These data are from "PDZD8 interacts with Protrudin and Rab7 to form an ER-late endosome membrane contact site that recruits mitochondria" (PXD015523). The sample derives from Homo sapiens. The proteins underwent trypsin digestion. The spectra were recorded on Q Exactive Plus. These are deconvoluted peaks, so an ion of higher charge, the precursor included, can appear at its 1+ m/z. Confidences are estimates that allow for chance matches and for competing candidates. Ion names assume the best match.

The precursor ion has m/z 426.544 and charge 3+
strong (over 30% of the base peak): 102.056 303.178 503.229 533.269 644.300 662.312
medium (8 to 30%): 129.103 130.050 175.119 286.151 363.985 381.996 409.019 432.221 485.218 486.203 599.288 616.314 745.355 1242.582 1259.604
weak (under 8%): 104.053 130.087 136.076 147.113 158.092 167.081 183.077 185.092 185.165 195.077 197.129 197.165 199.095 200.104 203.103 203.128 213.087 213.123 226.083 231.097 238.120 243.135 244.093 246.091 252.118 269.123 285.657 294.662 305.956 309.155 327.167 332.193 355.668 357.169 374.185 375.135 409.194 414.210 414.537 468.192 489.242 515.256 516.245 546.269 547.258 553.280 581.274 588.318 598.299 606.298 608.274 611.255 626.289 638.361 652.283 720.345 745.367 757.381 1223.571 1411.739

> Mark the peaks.
175.119  y1
303.178  y2
432.221  y3
533.269  y4
662.312  y5
374.185  b3
503.229  b4
252.118  b4++
616.314  b5
745.355  b6
158.092  y1-NH3
286.151  y2-NH3
414.210  y3-H2O
515.256  y4-H2O
516.245  y4-NH3
644.300  y5-H2O
757.381  y6-H2O
485.218  b4-H2O
486.203  b4-NH3
598.299  b5-H2O
599.288  b5-NH3
588.318  a5
203.103  internal ET-CO
213.087  internal ET-H2O
226.083  internal NE-H2O
231.097  internal ET
243.135  internal EL
244.093  internal NE
246.091  internal MN
375.135  internal MNE
102.056  Imm-E
104.053  Imm-M

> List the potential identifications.
KMNELETEQR
Chance of being right: 0.99
Lower-ranked matches: none in contention

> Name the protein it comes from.
Protein Hook homolog 1 (HOOK1, Q9UJC3), residues 502 to 511.

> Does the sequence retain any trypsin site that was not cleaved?
Yes, 1: after K1.

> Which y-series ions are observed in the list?
y1, y2, y3, y4 and y5.